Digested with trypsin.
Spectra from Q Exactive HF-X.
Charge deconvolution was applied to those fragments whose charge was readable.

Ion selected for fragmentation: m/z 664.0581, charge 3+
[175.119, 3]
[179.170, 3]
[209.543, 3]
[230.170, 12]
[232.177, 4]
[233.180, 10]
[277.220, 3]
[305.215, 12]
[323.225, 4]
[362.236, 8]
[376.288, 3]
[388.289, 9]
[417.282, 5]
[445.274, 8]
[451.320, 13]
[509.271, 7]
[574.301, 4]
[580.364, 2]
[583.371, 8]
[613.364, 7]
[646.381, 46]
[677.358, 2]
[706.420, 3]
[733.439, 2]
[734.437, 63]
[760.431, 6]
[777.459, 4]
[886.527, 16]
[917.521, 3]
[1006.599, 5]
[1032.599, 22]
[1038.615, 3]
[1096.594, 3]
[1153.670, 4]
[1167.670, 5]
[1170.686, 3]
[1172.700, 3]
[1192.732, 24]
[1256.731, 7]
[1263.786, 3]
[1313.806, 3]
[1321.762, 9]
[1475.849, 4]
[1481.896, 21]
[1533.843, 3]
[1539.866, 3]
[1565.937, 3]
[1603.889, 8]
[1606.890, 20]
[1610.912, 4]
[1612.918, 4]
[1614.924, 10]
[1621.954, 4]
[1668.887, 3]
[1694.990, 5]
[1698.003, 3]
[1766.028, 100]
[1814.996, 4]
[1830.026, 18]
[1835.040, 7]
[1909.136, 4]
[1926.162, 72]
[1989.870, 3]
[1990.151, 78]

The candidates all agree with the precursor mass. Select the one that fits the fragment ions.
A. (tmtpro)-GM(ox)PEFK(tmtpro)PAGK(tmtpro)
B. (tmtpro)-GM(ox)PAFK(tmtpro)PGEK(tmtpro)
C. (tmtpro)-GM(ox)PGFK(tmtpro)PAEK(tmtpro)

The answer is B, (tmtpro)-GM(ox)PAFK(tmtpro)PGEK(tmtpro). b and y ion matches: 5 for A, 9 for B and 6 for C.

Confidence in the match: 99%
Peaks accounted for: 305.215 is tag ion | 362.236 is b1 | 445.274 is b2-CH4SO | 451.320 is y1 | 509.271 is b2 | 580.364 is y2 | 613.364 is b4-CH4SO | 677.358 is b4 | 734.437 is y4 | 760.431 is b5-CH4SO | 1192.732 is b6-CH4SO | 1256.731 is b6 | 1313.806 is y6 | 1475.849 is b9-CH4SO | 1481.896 is y8 | 1610.912 is y9-H2O | 1990.151 is precursor